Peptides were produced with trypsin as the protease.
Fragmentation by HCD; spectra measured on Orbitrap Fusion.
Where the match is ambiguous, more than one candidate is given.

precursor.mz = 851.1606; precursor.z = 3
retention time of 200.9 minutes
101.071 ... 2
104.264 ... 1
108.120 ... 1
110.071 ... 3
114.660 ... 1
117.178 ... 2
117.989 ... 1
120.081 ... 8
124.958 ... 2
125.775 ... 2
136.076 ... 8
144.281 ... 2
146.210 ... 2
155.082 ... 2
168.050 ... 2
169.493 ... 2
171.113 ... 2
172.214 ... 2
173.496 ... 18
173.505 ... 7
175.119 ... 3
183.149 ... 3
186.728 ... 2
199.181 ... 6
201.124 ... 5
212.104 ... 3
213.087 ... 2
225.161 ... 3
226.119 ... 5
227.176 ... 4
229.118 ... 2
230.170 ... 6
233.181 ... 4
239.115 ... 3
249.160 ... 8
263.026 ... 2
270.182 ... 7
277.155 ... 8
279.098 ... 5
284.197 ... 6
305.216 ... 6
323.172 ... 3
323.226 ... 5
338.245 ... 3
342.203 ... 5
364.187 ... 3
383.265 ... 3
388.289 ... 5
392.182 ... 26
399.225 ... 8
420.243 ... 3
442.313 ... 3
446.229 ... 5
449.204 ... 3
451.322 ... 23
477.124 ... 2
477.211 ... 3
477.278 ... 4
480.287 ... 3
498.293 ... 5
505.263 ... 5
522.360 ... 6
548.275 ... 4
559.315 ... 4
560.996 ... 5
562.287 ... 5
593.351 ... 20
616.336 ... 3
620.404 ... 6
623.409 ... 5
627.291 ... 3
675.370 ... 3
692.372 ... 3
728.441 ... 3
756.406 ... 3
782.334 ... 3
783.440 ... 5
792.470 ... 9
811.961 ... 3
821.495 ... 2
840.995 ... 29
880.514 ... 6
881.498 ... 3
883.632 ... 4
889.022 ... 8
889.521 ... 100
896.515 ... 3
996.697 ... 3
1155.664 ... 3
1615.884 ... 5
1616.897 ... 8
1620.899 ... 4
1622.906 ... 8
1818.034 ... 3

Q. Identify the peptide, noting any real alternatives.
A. LYDILGVPPGASENELK(tmtpro)K(tmtpro)
Confidence in the match: 99%

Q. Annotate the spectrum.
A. immonium Y = 136.076, internal-PG = 155.082, internal-LG = 171.113, internal-IL-CO = 199.181, internal-DI-CO = 201.124, internal-PGA = 226.119, internal-IL = 227.176, internal-DI = 229.118, a2+ = 249.160, internal-LGV = 270.182, b2+ = 277.155, internal-YD = 279.098, internal-ILG = 284.197, whole tag = 305.216, internal-PPGA = 323.172, internal-DIL = 342.203, a3+ = 364.187, internal-ILGV = 383.265, b3+ = 392.182, internal-DILG = 399.225, y2++ = 442.313, y1+ = 451.322, b4+ = 505.263, y5++ = 620.404, b6+ = 675.370, y7++ = 728.441, y9++ = 792.470, y10++ = 840.995, y11-H2O++ = 880.514, y2+ = 883.632, y11++ = 889.521, y3+ = 996.697

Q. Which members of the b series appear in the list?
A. b2, b3, b4 and b6.

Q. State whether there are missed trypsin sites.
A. 1: after K17.

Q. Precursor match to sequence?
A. Error in ppm: +1.8 (calculated m/z 851.1591).

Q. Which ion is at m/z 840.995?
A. That's y10++ at m/z 840.995, in other words the last 10 residues (PGASENELKK), charge 2+.